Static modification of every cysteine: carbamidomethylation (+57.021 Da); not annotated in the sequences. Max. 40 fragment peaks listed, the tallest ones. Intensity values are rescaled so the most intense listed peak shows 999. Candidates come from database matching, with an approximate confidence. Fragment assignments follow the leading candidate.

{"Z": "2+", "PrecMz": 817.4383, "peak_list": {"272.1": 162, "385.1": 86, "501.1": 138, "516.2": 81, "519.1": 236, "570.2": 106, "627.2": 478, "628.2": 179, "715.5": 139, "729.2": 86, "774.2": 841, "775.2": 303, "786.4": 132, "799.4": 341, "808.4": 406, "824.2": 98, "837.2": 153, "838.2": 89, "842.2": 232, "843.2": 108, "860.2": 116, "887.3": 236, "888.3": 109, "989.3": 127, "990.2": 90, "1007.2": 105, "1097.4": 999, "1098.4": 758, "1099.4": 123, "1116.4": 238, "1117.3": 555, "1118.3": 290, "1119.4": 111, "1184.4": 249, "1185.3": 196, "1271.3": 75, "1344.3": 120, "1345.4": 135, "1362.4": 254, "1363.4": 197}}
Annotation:
272.1 y2
385.1 y3
501.1 y10++
519.1 b6-H2O
570.2 y6
627.2 y7
628.2 y7 13C
715.5 y15++
729.2 b8-H2O
774.2 y8
775.2 y8 13C
808.4 p-H2O++
842.2 b9-H2O
843.2 b9-H2O 13C
860.2 b9
887.3 y9
888.3 y9 13C
989.3 b10-H2O
990.2 b10-H2O 13C
1007.2 b10
1097.4 y11
1098.4 y11 13C
1184.4 y12
1185.3 y12 13C
1271.3 y13
1362.4 b15
1363.4 b15 13C
Likeliest peptide: FGTGSSPLIFGGGAIPR
Posterior probability: 99%
Not ruled out: -
Mods: none | Bond coverage: 11 of 16 | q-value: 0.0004 | Source protein: Peptidase A1 domain-containing protein (KP509_04G002700, A0A8T2UU33) | Organism: Ceratopteris richardii | Order not shown by the fragments: F1-G2, T3-G4, G12-A14, P16-R17

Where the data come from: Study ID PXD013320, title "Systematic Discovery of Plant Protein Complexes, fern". Biological source: Ceratopteris richardii. Digestion: trypsin. The experiment used Orbitrap Fusion as its mass spectrometer. The fragment scans are low resolution (about ±0.5 m/z).